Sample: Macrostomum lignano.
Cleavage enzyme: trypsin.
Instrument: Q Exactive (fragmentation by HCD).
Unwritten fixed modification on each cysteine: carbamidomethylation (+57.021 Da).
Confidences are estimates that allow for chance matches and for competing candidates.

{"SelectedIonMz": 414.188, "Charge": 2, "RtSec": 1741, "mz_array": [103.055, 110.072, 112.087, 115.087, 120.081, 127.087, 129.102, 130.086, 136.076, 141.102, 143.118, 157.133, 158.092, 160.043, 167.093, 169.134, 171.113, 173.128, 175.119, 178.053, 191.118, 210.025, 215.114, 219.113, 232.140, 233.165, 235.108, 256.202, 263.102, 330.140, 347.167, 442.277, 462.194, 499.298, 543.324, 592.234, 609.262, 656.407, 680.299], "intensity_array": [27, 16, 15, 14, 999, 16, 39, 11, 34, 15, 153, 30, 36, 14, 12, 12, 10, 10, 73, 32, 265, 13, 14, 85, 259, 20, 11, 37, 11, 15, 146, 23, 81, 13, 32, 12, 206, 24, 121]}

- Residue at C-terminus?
  Arginine (R)

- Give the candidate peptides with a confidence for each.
  #1 FAFDN[Deamidated]GR - high

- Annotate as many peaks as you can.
  y1 = 175.119; y2 = 232.140; y3 = 347.167; y4 = 462.194; y5 = 609.262; y6 = 680.299; b2 = 219.113; y1-NH3 = 158.092; y2-NH3 = 215.114; y3-NH3 = 330.140; y5-NH3 = 592.234; a2 = 191.118; int FD-CO = 235.108; int FD = 263.102; immonium R-NH3 = 112.087; immonium F = 120.081

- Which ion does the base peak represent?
  The ion immonium F gives the peak at m/z 120.081; it corresponds to the immonium ion of phenylalanine.

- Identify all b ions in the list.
  b2.